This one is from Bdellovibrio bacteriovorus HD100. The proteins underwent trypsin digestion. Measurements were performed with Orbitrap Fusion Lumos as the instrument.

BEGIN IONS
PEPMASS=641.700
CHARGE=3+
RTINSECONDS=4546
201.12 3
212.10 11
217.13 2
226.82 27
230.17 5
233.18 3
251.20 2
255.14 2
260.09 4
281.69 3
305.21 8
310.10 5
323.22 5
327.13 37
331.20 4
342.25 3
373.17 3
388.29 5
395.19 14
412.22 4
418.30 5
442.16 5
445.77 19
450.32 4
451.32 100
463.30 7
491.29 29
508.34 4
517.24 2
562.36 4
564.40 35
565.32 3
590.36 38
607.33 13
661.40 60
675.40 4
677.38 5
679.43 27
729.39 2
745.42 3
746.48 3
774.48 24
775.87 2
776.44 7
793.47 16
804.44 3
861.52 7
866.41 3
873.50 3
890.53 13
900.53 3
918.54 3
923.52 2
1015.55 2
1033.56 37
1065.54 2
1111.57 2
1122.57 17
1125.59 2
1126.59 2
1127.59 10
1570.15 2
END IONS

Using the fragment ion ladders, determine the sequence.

Converting the precursor at m/z 641.700 (3+) to neutral mass gives 1922.078 Da.

y-ion series, C-terminus onward, starting at 19.018 (water plus a proton):
y1 451.32: +432.30 = K(+304.21)
y2 564.40: +113.08 = L/I
y3 679.43: +115.03 = D
y4 793.47: +114.04 = N
y5 890.53: +97.06 = P
Intact peptide (MH+) less the final y ion: 1032.56 = residues not identified by this step

b-ion ladder, read starting at the N-terminus, from a single proton (1.007):
b1 491.29: +490.28 = W with the terminal +304.21
b2 590.36: +99.07 = V
b3 661.40: +71.04 = A
b4 774.48: +113.08 = L/I
b5 861.52: +87.04 = S
b6 918.54: +57.02 = G
b7 1033.56: +115.02 = D

With a calculated mass of 1922.076 Da, (tmtpro)-WVALSGDPNDIK(tmtpro) is the matched peptide. The steps do not tell L from I, so the letters chosen there are not shown by the ladders.

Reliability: very strong
Fragment assignments: y1 451.32 | y2 564.40 | y3 679.43 | y4 793.47 | y5 890.53 | y5^2+ 445.77 | b1 491.29 | b2 590.36 | b3 661.40 | b4 774.48 | b5 861.52 | b6 918.54 | b7 1033.56 | y4-NH3 776.44 | y5-NH3 873.50 | b6-H2O 900.53 | b7-H2O 1015.55 | a1 463.30 | a2 562.36 | a4 746.48 | int. LS 201.12 | int. PN 212.10 | int. SGD 260.09 | int. DPN 327.13 | int. LSGD 373.17 | int. DPND 442.16 | tag ion 305.21